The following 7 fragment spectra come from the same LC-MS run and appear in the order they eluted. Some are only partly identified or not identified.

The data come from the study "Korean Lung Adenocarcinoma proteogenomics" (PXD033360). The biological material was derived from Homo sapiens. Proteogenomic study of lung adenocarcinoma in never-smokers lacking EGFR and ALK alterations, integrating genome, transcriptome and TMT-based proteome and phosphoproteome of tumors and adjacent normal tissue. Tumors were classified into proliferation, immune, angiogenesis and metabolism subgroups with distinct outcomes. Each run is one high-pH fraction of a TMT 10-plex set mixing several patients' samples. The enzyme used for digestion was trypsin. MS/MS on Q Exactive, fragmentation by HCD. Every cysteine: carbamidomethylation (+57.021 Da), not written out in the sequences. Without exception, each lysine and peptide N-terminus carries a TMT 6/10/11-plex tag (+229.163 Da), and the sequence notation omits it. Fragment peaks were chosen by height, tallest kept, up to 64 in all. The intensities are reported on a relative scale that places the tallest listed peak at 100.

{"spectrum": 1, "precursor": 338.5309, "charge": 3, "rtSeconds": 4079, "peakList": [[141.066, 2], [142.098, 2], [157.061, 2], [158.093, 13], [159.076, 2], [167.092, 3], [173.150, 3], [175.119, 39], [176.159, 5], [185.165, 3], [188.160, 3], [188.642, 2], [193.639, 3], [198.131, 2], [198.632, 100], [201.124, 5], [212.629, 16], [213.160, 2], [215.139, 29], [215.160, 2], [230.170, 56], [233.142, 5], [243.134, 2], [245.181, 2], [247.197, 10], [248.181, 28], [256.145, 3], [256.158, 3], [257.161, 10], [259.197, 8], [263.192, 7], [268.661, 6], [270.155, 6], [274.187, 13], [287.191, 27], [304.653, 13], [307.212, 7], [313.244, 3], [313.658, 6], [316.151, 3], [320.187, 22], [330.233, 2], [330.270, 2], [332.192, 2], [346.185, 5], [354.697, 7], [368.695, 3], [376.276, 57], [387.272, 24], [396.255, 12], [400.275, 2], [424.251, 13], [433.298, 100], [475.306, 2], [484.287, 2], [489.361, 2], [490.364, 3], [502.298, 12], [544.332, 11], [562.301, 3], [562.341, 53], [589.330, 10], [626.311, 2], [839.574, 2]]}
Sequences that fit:
#1 GHSDLVR as its M+1 isotope (confidence 0.99)
Modified residues: only the fixed ones
Monoisotopic mass: 1011.5664 Da
Organism: Homo sapiens
Order taken from the database: none
Fragment ions: y1-NH3 at 158.093 | y1 at 175.119 | b2 2+ at 212.629 | intact tag at 230.170 | b3 2+ at 256.145 | y2-NH3 at 257.161 | a1 at 259.197 | y2 at 274.187 | b1 at 287.191 | b4-H2O 2+ at 304.653 | b4 2+ at 313.658 | int(SDL) at 316.151 | precursor-H2O 3+ at 332.192 | y6-H2O 2+ at 354.697 | y3 at 387.272 | a2 at 396.255 | b2 at 424.251 | y4-H2O at 484.287 | y4 at 502.298 | y5 at 589.330 | b4 at 626.311

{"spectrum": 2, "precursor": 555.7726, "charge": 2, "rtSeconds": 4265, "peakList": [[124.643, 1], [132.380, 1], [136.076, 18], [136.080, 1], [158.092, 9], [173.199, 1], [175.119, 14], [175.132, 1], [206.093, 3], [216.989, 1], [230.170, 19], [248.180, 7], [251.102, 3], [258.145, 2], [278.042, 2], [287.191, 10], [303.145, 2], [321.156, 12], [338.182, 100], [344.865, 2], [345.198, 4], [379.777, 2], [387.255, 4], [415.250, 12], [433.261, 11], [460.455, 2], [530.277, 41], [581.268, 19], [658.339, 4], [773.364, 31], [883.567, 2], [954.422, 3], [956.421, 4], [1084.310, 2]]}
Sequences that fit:
#1 GQN[Deamidated]QDYR (confidence 0.99)
Modified residues: deamidation on N3
Monoisotopic mass: 1109.5304 Da
Precursor mass error: +0.2 ppm
Organism: Homo sapiens
Order taken from the database: none
Fragment ions: imm Y at 136.076 | y1-NH3 at 158.092 | y1 at 175.119 | intact tag at 230.170 | b1 at 287.191 | y2-NH3 at 321.156 | y2 at 338.182 | a2 at 387.255 | b2 at 415.250 | b3 at 530.277 | y4 at 581.268 | b4 at 658.339 | b5 at 773.364

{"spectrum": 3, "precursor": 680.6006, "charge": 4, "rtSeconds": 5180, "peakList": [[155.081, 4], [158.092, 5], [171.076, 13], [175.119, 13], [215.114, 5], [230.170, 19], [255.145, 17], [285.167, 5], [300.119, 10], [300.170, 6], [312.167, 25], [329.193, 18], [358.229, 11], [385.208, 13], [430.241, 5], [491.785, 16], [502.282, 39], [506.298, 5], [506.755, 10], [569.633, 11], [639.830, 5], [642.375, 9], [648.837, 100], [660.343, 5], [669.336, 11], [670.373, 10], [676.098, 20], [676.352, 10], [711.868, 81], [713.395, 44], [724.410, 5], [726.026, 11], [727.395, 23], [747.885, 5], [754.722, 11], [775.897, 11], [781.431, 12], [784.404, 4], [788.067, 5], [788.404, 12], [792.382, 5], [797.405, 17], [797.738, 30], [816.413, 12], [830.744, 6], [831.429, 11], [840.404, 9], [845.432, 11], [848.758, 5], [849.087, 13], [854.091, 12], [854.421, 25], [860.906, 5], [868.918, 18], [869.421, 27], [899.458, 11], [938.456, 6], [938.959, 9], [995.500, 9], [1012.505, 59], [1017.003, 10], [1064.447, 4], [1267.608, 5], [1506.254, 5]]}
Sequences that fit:
#1 GASGPAGVRGPNGDAGRPGEPGLMGPR as its M+3 isotope (confidence 0.65)
#2 GASGPAGVRGPN[Deamidated]GDAGRPGEPGLMGPR as its M+2 isotope (confidence 0.20)
Organism: Homo sapiens
Fragment ions, taking the likeliest candidate: y1-NH3 at 158.092 | y1 at 175.119 | intact tag at 230.170 | y2-NH3 at 255.145 | int(AGR) at 285.167 | y3-NH3 at 312.167 | y3 at 329.193 | b2 at 358.229 | b9 2+ at 491.785 | b4 at 502.282 | b17 3+ at 569.633 | a6 at 642.375 | b6 at 670.373 | b14 2+ at 711.868 | b7 at 727.395 | b16 2+ at 775.897 | b17-NH3 2+ at 845.432 | b20 2+ at 995.500

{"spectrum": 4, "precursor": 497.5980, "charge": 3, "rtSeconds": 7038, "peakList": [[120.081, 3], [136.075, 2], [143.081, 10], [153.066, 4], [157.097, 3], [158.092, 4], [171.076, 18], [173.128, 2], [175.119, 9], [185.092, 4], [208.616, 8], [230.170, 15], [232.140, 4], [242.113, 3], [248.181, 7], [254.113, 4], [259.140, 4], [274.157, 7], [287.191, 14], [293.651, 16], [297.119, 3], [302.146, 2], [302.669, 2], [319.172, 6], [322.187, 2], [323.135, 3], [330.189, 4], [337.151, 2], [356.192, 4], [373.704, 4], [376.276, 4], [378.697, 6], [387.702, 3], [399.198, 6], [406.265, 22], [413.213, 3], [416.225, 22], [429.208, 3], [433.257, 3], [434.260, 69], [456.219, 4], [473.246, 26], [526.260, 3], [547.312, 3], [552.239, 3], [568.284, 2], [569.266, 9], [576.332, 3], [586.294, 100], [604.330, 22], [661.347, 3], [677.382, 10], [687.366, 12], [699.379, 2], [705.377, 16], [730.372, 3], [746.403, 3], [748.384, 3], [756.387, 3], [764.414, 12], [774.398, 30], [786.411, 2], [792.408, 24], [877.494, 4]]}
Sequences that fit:
#1 GFP[Oxidation]GTSLP[Oxidation]GPSGR (confidence 0.90)
Modified residues: oxidation on P3 and oxidation on P8
Monoisotopic mass: 1489.7728 Da
Precursor mass error: -0.4 ppm
Organism: Homo sapiens
Order taken from the database: none
Fragment ions: imm F at 120.081 | int(P[Oxidation]G-CO) at 143.081 | int(PS-CO) at 157.097 | y1-NH3 at 158.092 | int(P[Oxidation]G) at 171.076 | y1 at 175.119 | int(PS) at 185.092 | y4 2+ at 208.616 | intact tag at 230.170 | y2 at 232.140 | int(GPS) at 242.113 | b1 at 287.191 | y6 2+ at 293.651 | y3-NH3 at 302.146 | y3 at 319.172 | y4-NH3 at 399.198 | a2 at 406.265 | y4 at 416.225 | b2 at 434.260 | y5-NH3 at 456.219 | y5 at 473.246 | b3 at 547.312 | y6-H2O at 568.284 | y6-NH3 at 569.266 | a4 at 576.332 | y6 at 586.294 | b4 at 604.330 | a5 at 677.382 | b5-H2O at 687.366 | y7 at 699.379 | b5 at 705.377 | a6 at 764.414 | b6-H2O at 774.398 | y8 at 786.411 | b6 at 792.408

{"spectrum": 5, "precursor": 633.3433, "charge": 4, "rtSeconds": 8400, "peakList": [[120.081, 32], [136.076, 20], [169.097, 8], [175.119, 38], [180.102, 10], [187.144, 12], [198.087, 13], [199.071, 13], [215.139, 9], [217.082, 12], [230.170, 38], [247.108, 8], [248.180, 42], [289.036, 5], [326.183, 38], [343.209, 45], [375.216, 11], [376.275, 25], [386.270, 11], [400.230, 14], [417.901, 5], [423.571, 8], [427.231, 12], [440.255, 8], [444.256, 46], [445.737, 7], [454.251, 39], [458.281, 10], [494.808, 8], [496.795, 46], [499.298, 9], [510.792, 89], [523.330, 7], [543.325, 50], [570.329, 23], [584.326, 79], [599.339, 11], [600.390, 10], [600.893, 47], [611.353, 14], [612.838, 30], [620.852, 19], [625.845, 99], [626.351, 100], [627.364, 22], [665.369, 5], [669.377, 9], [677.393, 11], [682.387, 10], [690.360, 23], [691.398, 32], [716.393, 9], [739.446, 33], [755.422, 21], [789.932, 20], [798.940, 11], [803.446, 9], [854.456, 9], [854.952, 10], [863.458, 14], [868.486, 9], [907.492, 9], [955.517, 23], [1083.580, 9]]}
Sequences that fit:
#1 RHPETGLFTLQSELM[Oxidation]VTPAR as its M+2 isotope (confidence 0.99)
Modified residues: oxidation on M15
Monoisotopic mass: 2527.3420 Da
Organism: Homo sapiens
Order taken from the database: P3-E4, T5-G6, P18-A19
Fragment ions: imm F at 120.081 | int(PA) at 169.097 | y1 at 175.119 | int(TL-CO) at 187.144 | int(SE-H2O) at 199.071 | int(TL) at 215.139 | int(SE) at 217.082 | intact tag at 230.170 | y3-NH3 at 326.183 | y3 at 343.209 | b4 2+ at 375.216 | b1 at 386.270 | b9 3+ at 423.571 | y4-NH3 at 427.231 | y4 at 444.256 | b6-NH3 2+ at 445.737 | b6 2+ at 454.251 | b7 2+ at 510.792 | b2 at 523.330 | y5 at 543.325 | b8 2+ at 584.326 | b9-H2O 2+ at 625.845 | b9-H2O 2+ M+1 at 626.351 | b10-H2O 2+ at 682.387 | y6 at 690.360 | b10 2+ at 691.398 | y7-CH4SO at 739.446 | b11 2+ at 755.422 | b12-H2O 2+ at 789.932 | b12 2+ at 798.940 | y7 at 803.446 | b13-H2O 2+ at 854.456 | b13-NH3 2+ at 854.952 | b13 2+ at 863.458 | y8-CH4SO at 868.486 | b6 at 907.492 | y9-CH4SO at 955.517 | y10-CH4SO at 1083.580

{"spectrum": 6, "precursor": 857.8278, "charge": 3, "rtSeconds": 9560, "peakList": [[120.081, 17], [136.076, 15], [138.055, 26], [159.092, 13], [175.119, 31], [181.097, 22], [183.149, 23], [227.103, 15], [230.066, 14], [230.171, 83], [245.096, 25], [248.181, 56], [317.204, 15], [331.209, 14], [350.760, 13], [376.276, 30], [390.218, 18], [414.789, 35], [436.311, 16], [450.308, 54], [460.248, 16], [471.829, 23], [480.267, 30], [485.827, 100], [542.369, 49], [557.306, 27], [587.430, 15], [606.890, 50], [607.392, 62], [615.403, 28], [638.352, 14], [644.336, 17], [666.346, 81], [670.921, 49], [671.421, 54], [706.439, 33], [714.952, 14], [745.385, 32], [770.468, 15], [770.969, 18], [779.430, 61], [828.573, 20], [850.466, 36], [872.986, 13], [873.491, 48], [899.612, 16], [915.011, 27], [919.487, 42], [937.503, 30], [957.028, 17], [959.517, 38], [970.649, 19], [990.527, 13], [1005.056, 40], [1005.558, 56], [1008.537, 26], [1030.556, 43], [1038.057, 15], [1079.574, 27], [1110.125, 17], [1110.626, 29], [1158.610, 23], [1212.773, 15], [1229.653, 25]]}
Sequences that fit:
#1 KLQAALEQAQATLTSPEVGR as its M+2 isotope (confidence 0.99)
Modified residues: only the fixed ones
Monoisotopic mass: 2568.4641 Da
Organism: Homo sapiens
Order taken from the database: T12-L13, V18-G19
Fragment ions: y1 at 175.119 | intact tag at 230.171 | y3 at 331.209 | b2 2+ at 350.760 | b3 2+ at 414.789 | b4 2+ at 450.308 | y4 at 460.248 | y9 2+ at 480.267 | b5 2+ at 485.827 | b6 2+ at 542.369 | y5 at 557.306 | b1 at 587.430 | b7 2+ at 606.890 | b7 2+ M+1 at 607.392 | y6 at 644.336 | b8 2+ at 670.921 | b8 2+ M+1 at 671.421 | b9 2+ at 706.439 | y7 at 745.385 | b10 2+ at 770.468 | b10 2+ M+1 at 770.969 | b3 at 828.573 | b4 at 899.612 | y9 at 959.517 | b5 at 970.649 | y10 at 1030.556 | y11 at 1158.610 | b7 at 1212.773 | y12 at 1229.653

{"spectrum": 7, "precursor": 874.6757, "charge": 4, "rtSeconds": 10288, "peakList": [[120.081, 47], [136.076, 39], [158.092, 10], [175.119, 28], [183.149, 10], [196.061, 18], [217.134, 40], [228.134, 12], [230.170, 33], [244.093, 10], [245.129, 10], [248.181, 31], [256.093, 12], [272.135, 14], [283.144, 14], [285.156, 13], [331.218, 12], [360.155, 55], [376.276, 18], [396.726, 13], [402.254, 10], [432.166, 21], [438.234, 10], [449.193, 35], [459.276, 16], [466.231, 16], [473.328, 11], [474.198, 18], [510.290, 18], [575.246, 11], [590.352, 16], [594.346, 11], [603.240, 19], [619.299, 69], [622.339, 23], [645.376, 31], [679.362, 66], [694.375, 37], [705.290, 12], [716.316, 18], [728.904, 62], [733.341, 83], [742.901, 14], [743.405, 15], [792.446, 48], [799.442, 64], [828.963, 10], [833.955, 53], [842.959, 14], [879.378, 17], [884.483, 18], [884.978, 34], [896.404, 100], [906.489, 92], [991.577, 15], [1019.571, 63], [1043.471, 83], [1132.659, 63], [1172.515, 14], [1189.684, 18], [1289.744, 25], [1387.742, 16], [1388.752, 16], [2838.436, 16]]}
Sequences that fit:
#1 TAGYGINILGM[Oxidation]DPLSTPFDNEFYNGLCNR as its M+1 isotope (confidence 0.55)
#2 TAGYGINILGMDPLSTP[Oxidation]FDNEFYNGLCNR as its M+1 isotope (confidence 0.15)
#3 TAGYGINILGMDP[Oxidation]LSTPFDNEFYNGLCNR as its M+1 isotope (confidence 0.15)
Organism: Homo sapiens
Fragment ions, taking the likeliest candidate: imm F at 120.081 | imm Y at 136.076 | y1-NH3 at 158.092 | y1 at 175.119 | int(PF-CO) at 217.134 | int(IN) at 228.134 | intact tag at 230.170 | int(NE) at 244.093 | int(PF) at 245.129 | y2-NH3 at 272.135 | int(GIN) at 285.156 | b1 at 331.218 | int(PFD) at 360.155 | b2 at 402.254 | y3-NH3 at 432.166 | y3 at 449.193 | b3 at 459.276 | int(PFDN) at 474.198 | a4 at 594.346 | int(PFDNE) at 603.240 | y5 at 619.299 | b4 at 622.339 | b5 at 679.362 | y6-NH3 at 716.316 | y6 at 733.341 | b6 at 792.446 | y7-NH3 at 879.378 | y7 at 896.404 | b7 at 906.489 | a8 at 991.577 | b8 at 1019.571 | y8 at 1043.471 | b9 at 1132.659 | y9 at 1172.515 | b10 at 1189.684 | b12-CH4SO at 1387.742 | b12-CH4SO M+1 at 1388.752